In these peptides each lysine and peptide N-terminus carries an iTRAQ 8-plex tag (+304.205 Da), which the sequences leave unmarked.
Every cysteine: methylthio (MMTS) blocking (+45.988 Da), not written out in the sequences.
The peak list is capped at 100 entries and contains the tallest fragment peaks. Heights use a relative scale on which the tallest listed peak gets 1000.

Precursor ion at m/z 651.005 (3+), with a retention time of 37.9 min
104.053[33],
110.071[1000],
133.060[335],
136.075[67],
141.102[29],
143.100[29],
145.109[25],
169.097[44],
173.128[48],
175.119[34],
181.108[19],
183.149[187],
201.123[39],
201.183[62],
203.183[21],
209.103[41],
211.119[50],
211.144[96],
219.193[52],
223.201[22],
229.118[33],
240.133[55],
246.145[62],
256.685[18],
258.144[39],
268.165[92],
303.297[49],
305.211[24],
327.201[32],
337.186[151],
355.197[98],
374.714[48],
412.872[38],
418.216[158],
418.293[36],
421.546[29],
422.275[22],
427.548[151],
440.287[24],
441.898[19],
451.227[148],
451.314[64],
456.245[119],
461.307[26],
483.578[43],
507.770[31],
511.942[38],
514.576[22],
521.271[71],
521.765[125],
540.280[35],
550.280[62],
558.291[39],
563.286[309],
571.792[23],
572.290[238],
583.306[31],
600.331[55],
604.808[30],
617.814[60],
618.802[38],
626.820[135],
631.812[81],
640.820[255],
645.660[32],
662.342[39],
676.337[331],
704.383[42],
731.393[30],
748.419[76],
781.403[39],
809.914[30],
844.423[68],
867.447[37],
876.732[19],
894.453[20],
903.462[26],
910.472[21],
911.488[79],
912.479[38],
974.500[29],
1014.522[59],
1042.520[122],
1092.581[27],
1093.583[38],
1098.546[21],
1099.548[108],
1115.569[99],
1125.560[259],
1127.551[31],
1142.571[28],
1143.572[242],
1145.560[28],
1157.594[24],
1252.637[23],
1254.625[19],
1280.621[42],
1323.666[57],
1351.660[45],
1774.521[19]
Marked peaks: 104.05 -> imm. M, 110.07 -> imm. H, 133.06 -> y1, 136.08 -> imm. Y, 141.10 -> internal AP-CO, 169.10 -> internal AP, 173.13 -> internal SL-CO, 181.11 -> internal HA-CO, 183.15 -> internal PL-CO, 201.12 -> internal SL, 209.10 -> internal HA, 211.14 -> internal PL, 229.12 -> y2-NH3, 240.13 -> internal LGS-H2O, 246.15 -> y2, 258.14 -> internal LGS, 268.17 -> internal PLG, 305.21 -> whole tag, 355.20 -> internal PLGS, 374.71 -> b4++, 456.25 -> b5++, 461.31 -> b1, 521.77 -> b6++, 563.29 -> b7-H2O++, 572.29 -> b7++, 583.31 -> y6-NH3, 600.33 -> y6, 631.81 -> b8-H2O++, 640.82 -> b8++, 676.34 -> b9++, 731.39 -> b4-NH3, 748.42 -> b4, 781.40 -> b11++, 809.91 -> b12++, 844.42 -> b13-H2O++, 894.45 -> b5-NH3, 911.49 -> b5, 1014.52 -> a6, 1042.52 -> b6, 1115.57 -> a7, 1125.56 -> b7-H2O, 1143.57 -> b7, 1252.64 -> a8, 1280.62 -> b8, 1323.67 -> a9, 1351.66 -> b9
Candidate: RSAEYMTHAPLGSLN 0.99
PTMs: only the fixed ones | Theoretical neutral mass: 1949.9936 Da | Bonds covered: 11 of 14 | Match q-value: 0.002 | Precursor neutral mass: 1949.993 Da | Termini: one end was not made by the enzyme | Order taken from the database: S2-E4, P10-L11

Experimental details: The analysed material came from Triticum aestivum. Recorded for this sample: strain: near-isogenic line pair qDSI.4B.1-8; material: flag leaf; time: 7 days after anthesis; fraction: 8. The proteins were cleaved with trypsin. Instrument used: Q Exactive HF.